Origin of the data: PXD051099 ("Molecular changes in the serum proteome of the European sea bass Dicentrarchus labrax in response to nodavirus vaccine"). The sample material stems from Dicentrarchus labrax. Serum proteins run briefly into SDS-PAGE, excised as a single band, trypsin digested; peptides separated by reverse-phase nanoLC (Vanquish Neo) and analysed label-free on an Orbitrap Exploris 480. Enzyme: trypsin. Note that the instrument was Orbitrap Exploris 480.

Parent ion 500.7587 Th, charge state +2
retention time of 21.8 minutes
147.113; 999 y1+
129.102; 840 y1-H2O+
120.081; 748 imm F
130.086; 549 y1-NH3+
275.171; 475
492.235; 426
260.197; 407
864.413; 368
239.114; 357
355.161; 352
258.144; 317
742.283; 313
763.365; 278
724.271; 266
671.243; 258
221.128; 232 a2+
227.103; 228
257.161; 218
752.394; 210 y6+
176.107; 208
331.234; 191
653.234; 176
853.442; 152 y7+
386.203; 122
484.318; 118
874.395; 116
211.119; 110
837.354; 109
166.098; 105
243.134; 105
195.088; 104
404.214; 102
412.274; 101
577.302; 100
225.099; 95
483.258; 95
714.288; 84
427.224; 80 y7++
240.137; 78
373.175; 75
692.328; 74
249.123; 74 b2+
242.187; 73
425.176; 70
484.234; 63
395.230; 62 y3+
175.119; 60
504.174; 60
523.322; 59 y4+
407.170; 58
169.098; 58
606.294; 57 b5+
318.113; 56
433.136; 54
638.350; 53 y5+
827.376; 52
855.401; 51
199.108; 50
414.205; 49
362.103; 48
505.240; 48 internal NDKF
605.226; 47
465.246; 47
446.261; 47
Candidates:
1. FTNDKFTK: secure
Mods: none; Precursor mass error: +0.3 ppm; Cleavages seen: 6 of 7; Protein: Hephaestin (cp, A0A8C4EIT7); Protein positions: 772-779; Protein's organism: Dicentrarchus labrax; Observed mass: 999.503 Da; Specificity: one end was not made by the enzyme